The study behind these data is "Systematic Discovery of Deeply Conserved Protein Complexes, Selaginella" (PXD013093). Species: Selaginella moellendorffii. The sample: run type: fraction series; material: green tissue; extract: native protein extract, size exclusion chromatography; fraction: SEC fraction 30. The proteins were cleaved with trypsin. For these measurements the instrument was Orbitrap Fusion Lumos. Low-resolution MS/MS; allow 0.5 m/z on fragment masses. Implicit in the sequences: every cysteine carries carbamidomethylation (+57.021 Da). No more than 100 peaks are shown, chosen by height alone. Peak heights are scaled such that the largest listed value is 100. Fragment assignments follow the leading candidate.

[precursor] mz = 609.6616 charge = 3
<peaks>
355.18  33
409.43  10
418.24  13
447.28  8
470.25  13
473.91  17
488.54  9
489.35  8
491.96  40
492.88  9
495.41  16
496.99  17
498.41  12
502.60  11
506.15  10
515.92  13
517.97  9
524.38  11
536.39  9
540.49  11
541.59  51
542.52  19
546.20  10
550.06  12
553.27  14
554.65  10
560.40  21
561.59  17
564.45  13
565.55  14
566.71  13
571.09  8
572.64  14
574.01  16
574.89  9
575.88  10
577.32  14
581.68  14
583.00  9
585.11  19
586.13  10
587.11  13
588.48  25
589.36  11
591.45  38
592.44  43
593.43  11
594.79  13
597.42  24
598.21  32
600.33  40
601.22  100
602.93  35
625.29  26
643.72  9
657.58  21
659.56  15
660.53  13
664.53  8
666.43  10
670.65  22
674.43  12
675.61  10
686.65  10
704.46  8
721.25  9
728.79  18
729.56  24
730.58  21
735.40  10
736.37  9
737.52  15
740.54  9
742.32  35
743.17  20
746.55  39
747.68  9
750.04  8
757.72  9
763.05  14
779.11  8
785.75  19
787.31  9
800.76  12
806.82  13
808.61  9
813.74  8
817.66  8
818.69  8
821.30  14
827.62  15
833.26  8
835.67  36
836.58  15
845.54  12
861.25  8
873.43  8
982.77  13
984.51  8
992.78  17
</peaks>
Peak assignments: y5 at 560.40, y6 at 659.56, y7 at 746.55, y9 at 992.78, y9^2 at 496.99, y11^2 at 602.93, b8 at 835.67, b9^2 at 491.96, b10^2 at 541.59, b11^2 at 585.11, b14^2 at 742.32, b8-H2O at 817.66, y8 or y16^2 at 845.54, y7 iso1 at 747.68, b8 iso1 at 836.58
Peptide call: HVAEADIVFVSVNTPTK
Confidence in the match: confident, 99%
Also possible: none
PTMs: none | Elemental formula: C82H131N21O26 | Precursor mass error: +3.0 ppm | Bond coverage: 7 of 16 | Source protein: UDP-glucose 6-dehydrogenase (SELMODRAFT_172186, D8R4C3) | Position in protein: 75-91